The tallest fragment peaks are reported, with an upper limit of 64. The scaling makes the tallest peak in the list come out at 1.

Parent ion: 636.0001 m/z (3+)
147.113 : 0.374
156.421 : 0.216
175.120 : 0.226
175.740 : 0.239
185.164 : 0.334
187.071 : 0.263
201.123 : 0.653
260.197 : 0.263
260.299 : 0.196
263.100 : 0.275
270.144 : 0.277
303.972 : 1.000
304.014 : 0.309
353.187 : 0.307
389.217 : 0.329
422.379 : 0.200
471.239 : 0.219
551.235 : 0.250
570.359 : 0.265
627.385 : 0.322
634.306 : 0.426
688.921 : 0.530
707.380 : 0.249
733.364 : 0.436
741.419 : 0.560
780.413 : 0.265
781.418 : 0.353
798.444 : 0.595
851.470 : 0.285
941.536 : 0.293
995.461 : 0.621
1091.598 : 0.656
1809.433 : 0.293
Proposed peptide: GYIHYVFDLGNGPNVIK
Est. probability: 0.99
Other candidates: n/a
Chemical formula: C90H132N22O24
Explained intensity: 37%
Observed mass: 1904.978 Da
Residues the ladder does not order: G1-H4, F7-D8, P13-V15
Explained peaks:
* 147.113 = y1
* 260.197 = y2
* 471.239 = b4
* 570.359 = y5
* 627.385 = y6
* 634.306 = b5
* 733.364 = b6
* 741.419 = y7
* 781.418 = y8-17
* 798.444 = y8
* 995.461 = b8

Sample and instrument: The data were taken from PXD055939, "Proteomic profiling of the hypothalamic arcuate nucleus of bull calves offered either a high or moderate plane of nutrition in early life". The sample analysed here came from Bos taurus. Tissue homogenised with beads, protein extracted and digested with the PreOmics iST kit; peptides in 3% acetonitrile/0.1% formic acid analysed by label-free nanoLC-MS/MS on an M-Class UPLC coupled to a Q Exactive HF-X; MaxQuant/Andromeda search. Sample conditions: material: hypothalamic arcuate nucleus. Peptides were produced with trypsin as the protease. Fragmentation: HCD.